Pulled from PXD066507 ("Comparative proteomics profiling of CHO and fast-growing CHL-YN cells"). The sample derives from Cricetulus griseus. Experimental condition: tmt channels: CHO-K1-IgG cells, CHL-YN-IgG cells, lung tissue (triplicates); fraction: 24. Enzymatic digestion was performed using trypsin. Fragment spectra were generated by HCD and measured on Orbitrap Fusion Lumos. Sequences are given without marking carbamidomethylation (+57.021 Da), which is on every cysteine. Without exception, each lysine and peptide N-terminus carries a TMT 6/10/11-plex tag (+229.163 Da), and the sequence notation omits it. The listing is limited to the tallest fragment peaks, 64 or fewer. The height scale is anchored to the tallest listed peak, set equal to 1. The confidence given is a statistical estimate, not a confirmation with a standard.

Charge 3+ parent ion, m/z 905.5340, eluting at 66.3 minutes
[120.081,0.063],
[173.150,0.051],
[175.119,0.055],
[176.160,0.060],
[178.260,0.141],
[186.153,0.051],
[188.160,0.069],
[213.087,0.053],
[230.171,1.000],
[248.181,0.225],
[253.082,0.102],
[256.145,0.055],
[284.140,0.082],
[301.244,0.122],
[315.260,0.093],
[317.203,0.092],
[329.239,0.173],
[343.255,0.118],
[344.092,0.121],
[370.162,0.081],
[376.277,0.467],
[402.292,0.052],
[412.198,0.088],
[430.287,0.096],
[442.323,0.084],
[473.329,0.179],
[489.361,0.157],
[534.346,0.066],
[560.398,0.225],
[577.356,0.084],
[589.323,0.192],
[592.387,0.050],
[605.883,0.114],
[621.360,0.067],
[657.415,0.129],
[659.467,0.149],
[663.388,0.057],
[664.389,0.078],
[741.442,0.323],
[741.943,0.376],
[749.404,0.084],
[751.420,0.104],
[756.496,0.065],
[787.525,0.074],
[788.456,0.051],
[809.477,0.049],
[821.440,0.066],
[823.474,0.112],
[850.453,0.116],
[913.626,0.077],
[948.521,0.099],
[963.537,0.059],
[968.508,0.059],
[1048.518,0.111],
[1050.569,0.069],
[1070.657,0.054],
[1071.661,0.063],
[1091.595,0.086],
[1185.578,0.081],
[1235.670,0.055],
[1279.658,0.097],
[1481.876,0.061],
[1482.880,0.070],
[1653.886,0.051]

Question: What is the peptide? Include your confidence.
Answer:
1. VIGGKPAEVGDYPWQVAIK (confidence 99%)

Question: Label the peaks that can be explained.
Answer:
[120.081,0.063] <?>,
[173.150,0.051] <?>,
[175.119,0.055] <?>,
[176.160,0.060] <?>,
[178.260,0.141] <?>,
[186.153,0.051] <?>,
[188.160,0.069] <?>,
[213.087,0.053] <?>,
[230.171,1.000] <intact tag>,
[248.181,0.225] <?>,
[253.082,0.102] <?>,
[256.145,0.055] <?>,
[284.140,0.082] <?>,
[301.244,0.122] <a1>,
[315.260,0.093] <?>,
[317.203,0.092] <?>,
[329.239,0.173] <b1>,
[343.255,0.118] <?>,
[344.092,0.121] <?>,
[370.162,0.081] <?>,
[376.277,0.467] <y1>,
[402.292,0.052] <?>,
[412.198,0.088] <internal PWQ>,
[430.287,0.096] <?>,
[442.323,0.084] <b2>,
[473.329,0.179] <?>,
[489.361,0.157] <y2>,
[534.346,0.066] <?>,
[560.398,0.225] <y3>,
[577.356,0.084] <?>,
[589.323,0.192] <?>,
[592.387,0.050] <?>,
[605.883,0.114] <b8(2+)>,
[621.360,0.067] <?>,
[657.415,0.129] <?>,
[659.467,0.149] <y4>,
[663.388,0.057] <?>,
[664.389,0.078] <?>,
[741.442,0.323] <b11(2+)>,
[741.943,0.376] <b11(2+) isotope>,
[749.404,0.084] <?>,
[751.420,0.104] <?>,
[756.496,0.065] <?>,
[787.525,0.074] <y5>,
[788.456,0.051] <?>,
[809.477,0.049] <?>,
[821.440,0.066] <?>,
[823.474,0.112] <?>,
[850.453,0.116] <?>,
[913.626,0.077] <b5>,
[948.521,0.099] <?>,
[963.537,0.059] <?>,
[968.508,0.059] <?>,
[1048.518,0.111] <?>,
[1050.569,0.069] <?>,
[1070.657,0.054] <y7>,
[1071.661,0.063] <y7 isotope>,
[1091.595,0.086] <?>,
[1185.578,0.081] <?>,
[1235.670,0.055] <?>,
[1279.658,0.097] <?>,
[1481.876,0.061] <b11>,
[1482.880,0.070] <b11 isotope>,
[1653.886,0.051] <?>